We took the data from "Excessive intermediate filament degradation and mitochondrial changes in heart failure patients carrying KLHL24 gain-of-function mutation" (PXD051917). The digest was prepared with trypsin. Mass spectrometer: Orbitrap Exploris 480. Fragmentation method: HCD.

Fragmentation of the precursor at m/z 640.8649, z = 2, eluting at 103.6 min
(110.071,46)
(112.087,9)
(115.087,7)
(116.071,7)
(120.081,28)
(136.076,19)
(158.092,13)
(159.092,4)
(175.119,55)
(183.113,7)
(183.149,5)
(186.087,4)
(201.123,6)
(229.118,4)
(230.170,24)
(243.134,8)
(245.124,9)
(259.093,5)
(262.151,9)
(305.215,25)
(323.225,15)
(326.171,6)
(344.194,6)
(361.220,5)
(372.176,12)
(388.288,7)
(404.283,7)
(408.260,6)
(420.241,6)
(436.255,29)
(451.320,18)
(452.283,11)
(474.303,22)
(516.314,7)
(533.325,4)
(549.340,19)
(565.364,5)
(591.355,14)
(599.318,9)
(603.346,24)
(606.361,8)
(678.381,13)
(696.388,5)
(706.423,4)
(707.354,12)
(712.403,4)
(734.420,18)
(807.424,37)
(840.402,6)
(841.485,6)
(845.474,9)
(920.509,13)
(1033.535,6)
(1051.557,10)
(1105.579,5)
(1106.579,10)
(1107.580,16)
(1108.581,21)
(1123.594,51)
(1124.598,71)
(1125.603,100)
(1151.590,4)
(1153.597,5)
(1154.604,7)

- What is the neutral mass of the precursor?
  1279.715 Da, calculated as (m/z − 1.00728) × 2.

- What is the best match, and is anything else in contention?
  1. [TMTpro]-MLEELVSR (prob. 99%)

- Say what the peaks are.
  112.087 imm R-NH3 | 158.092 y_1-NH3 | 175.119 y_1 | 245.124 y_2-NH3 | 262.151 y_2 | 305.215 whole tag | 344.194 y_3-NH3 | 361.220 y_3 | 372.176 internal-LEE | 408.260 a_1 | 436.255 b_1 | 474.303 y_4 | 549.340 b_2 | 603.346 y_5 | 678.381 b_3 | 807.424 b_4 | 845.474 y_7 | 920.509 b_5

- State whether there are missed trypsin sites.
  No, none.